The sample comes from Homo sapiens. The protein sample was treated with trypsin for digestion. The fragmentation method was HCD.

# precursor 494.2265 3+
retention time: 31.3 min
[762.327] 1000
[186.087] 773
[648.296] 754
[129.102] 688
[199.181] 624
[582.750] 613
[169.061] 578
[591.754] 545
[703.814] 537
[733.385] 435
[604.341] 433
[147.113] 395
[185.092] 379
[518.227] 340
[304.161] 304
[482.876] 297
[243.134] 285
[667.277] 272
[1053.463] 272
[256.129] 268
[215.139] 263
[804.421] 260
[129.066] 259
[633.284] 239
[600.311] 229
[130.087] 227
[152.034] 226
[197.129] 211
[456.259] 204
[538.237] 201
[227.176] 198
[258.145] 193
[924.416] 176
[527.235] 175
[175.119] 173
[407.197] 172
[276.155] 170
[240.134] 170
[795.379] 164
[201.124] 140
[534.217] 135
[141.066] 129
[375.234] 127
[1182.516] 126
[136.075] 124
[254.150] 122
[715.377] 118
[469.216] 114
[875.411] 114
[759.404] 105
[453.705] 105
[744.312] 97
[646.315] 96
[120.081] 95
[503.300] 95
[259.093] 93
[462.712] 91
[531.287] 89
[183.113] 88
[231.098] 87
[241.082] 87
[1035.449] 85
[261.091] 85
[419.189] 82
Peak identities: 147.113: y1; 276.155: y2; 407.197: y3; 538.237: y4; 667.277: y5; 795.379: y6; 924.416: y7; 462.712: y7++; 1053.463: y8; 527.235: y8++; 591.754: y9++; 648.296: y10++; 186.087: b2; 129.102: y1-H2O; 130.087: y1-NH3; 258.145: y2-H2O; 453.705: y7-H2O++; 1035.449: y8-H2O; 518.227: y8-H2O++; 582.750: y9-H2O++; 703.814: y11-NH3++; 169.061: b2-NH3; 215.139: int(IE-CO); 231.098: int(EE-CO); 241.082: int(EE-H2O); 243.134: int(IE); 259.093: int(EE); 261.091: int(EM)
Candidates, best first: {"GQIEEQ(deam)KEMMEK": "confident, 99%"}
Formula: C60H101N15O24S2
Calculated mass: 1479.6585 Da
Mass error: -0.6 ppm
Intensity explained: 52%
Bond coverage: 10 of 11
Species: Homo sapiens
Precursor neutral mass: 1479.658 Da